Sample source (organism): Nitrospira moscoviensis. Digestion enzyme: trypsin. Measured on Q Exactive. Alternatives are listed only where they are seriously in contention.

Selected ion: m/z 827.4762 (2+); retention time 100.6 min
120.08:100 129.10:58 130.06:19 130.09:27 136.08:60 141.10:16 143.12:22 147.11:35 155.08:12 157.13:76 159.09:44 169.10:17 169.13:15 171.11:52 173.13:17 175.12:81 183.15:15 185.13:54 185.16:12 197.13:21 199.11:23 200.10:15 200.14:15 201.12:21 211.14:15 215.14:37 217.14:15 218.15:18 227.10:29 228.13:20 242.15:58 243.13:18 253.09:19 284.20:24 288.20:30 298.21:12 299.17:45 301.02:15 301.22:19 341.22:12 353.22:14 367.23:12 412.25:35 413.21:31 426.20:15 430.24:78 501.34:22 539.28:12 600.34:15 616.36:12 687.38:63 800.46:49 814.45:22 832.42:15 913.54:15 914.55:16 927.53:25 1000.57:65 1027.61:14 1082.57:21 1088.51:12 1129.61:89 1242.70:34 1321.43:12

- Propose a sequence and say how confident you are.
  IGLQIESLLSGLPGTR [0.99]

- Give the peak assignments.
  143.12 -> a2, 171.11 -> b2, 175.12 -> y1, 284.20 -> b3, 299.17 -> int(GLQ), 412.25 -> b4, 413.21 -> y4-17, 430.24 -> y4, 600.34 -> y6, 687.38 -> y7, 800.46 -> y8, 913.54 -> y9, 914.55 -> y9+i, 1000.57 -> y10, 1129.61 -> y11, 1242.70 -> y12

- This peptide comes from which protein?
  Copper/silver efflux system, membrane component (cusA, A0A0K2GEE0), residues 696 to 711.

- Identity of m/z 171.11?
  The peak at m/z 171.11 is assigned to b2, which represents the first 2 residues (IG), charge 1+.

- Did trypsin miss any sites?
  None.

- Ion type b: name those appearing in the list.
  b2, b3 and b4.